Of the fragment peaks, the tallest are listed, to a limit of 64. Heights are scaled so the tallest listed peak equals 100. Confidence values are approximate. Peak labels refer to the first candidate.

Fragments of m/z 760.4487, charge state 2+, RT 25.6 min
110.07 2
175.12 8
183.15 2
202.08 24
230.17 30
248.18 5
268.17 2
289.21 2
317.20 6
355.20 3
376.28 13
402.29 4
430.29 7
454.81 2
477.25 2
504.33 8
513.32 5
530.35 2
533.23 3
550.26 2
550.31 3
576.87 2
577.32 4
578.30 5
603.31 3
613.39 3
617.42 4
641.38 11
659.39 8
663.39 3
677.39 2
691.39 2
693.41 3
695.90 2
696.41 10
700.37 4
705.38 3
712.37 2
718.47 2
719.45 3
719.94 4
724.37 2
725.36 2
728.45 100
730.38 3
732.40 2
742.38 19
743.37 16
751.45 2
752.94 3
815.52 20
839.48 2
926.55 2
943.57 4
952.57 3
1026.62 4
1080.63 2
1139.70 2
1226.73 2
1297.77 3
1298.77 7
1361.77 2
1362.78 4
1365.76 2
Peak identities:
376.28 y1
504.33 y2
617.42 y3
718.47 y4
815.52 y5
943.57 y6
317.20 b1
430.29 b2
577.32 b3
705.38 b4
926.55 y6-NH3
1026.62 y7-CH4SO
1139.70 y8-CH4SO
513.32 b3-CH4SO
641.38 b4-CH4SO
839.48 b6-CH4SO
952.57 b7-CH4SO
1080.63 b8-CH4SO
289.21 a1
402.29 a2
677.39 a4
728.45 precursor-CH4SO^2
751.45 precursor-H2O^2
230.17 whole tag
Putative peptide: [TMT6plex]-SLM[Oxidation]QPTIQK[TMT6plex]
Confidence in the match: very strong, 99%
Competing matches: none found
Mods: a TMT 6/10/11-plex tag on the N-terminus, oxidation on M3 and a TMT 6/10/11-plex tag on K9; Calculated mass: 1518.8845 Da; Precursor mass error: -1.1 ppm; Intensity explained: 57%; Bonds covered: 8 of 8; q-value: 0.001; Observed mass: 1518.883 Da; Specificity: one end was not made by the enzyme

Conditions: This one is from Chryseobacterium sp. P567. Recorded for this sample: strain: WX1; material: cells; time: 24 h; medium: doxycycline degradation medium. The protease used was trypsin. Instrument = Orbitrap Exploris 480; fragmentation = HCD.